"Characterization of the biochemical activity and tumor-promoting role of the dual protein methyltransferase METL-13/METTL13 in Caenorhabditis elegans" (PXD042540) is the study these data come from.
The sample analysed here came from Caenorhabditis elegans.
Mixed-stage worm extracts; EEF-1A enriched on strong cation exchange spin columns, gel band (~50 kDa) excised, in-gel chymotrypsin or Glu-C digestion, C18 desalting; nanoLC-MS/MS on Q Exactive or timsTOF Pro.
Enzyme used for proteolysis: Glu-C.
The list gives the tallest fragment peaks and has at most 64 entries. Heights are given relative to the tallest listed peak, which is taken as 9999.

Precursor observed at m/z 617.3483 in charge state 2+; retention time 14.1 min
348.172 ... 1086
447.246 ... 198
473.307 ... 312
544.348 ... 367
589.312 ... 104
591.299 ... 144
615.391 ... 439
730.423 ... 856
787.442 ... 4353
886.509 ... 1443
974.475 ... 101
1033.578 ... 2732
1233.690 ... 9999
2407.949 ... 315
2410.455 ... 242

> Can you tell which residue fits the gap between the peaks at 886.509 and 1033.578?
For a gap of 147.069, the match is phenylalanine (F), with residue mass 147.068.

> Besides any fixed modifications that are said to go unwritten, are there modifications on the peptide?
No, there is none to report.

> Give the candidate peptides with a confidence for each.
SIFVGDAAGRIK (very strong, 99%)

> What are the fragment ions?
- 544.348: y_5
- 615.391: y_6
- 730.423: y_7
- 787.442: y_8
- 886.509: y_9
- 1033.578: y_10
- 1233.690: precursor

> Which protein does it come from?
Uncharacterized protein F21D5.5 (F21D5.5, Q19683), residues 169 to 180.